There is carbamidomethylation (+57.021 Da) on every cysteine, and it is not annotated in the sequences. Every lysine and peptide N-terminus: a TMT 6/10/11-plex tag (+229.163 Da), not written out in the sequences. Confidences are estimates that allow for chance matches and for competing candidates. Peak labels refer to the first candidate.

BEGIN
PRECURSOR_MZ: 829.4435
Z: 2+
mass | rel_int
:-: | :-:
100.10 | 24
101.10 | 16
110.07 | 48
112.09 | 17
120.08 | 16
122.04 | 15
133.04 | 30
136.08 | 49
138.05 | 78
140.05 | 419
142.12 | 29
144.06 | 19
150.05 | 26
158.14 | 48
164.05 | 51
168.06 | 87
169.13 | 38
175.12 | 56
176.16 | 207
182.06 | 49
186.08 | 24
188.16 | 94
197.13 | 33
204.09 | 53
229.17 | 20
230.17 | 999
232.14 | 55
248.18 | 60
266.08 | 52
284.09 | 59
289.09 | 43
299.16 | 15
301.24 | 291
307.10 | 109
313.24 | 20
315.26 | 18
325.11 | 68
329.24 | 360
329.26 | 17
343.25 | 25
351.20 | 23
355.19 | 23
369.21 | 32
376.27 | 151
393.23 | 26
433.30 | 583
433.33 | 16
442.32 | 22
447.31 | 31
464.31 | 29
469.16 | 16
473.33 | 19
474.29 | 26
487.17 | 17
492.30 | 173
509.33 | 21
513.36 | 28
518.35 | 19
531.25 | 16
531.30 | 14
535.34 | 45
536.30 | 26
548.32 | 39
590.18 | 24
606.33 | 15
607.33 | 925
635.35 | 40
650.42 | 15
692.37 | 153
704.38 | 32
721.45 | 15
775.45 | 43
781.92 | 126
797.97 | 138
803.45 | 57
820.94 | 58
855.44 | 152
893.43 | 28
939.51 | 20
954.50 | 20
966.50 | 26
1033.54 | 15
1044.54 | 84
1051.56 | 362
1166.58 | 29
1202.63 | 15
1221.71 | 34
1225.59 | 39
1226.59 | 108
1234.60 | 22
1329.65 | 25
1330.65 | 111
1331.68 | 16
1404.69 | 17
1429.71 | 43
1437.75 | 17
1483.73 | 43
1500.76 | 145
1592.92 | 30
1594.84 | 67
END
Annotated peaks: 376.27 y_1 | 433.30 y_2 | 548.32 y_3 | 635.35 y_4 | 692.37 y_5 | 855.44 y_6 | 954.50 y_7 | 1051.56 y_8 | 1166.58 y_9 | 1329.65 y_10 | 329.24 b_1 | 492.30 b_2 | 607.33 b_3 | 704.38 b_4 | 803.45 b_5 | 966.50 b_6 | 1225.59 b_9 | 531.30 y_3-17 | 1033.54 y_8-18 | 474.29 b_2-18 | 301.24 a_1 | 464.31 a_2 | 775.45 a_5 | 169.13 int. PV-28 | 197.13 int. PV | 136.08 immonium Y | 230.17 tag ion
First choice: VYDPVYGSDGK
Conf.: 0.99
Modified residues: only the fixed ones
Molecular formula: C70[13C]8H118N14[15N]2O23
Monoisotopic mass: 1656.8765 Da
Mass error: -2.4 ppm
Cleavages seen: 10 of 10
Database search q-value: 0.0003
Measured neutral mass: 1656.872 Da
Stretches of unproven order: none

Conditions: Biological source: Nematostella vectensis. The sample: material: decellularized mesoglea (extracellular matrix). Cleavage enzyme: trypsin. The mass spectrometer was Q Exactive.